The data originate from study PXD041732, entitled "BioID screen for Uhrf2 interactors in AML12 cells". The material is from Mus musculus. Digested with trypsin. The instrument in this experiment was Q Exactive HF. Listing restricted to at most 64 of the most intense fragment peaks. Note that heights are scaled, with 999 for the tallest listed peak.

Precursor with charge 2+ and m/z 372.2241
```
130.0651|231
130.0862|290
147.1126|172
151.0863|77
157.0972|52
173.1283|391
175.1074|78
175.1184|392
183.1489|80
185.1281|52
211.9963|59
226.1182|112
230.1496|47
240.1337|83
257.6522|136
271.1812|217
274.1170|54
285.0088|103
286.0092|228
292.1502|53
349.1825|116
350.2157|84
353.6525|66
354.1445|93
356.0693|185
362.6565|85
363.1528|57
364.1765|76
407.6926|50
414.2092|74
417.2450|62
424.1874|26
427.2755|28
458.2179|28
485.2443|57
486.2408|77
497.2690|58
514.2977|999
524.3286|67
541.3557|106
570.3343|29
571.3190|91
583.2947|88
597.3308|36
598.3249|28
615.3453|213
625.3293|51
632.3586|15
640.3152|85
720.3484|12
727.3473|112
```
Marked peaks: 147.1126 = y1, 514.2977 = y6, 257.6522 = y6(2+), 615.3453 = y7, 230.1496 = b2, 597.3308 = b7, 130.0862 = y1-17, 497.2690 = y6-17, 240.1337 = internal-AAP
Likeliest peptide: KTGAAPAK - 70%
Precursor neutral mass: 742.434 Da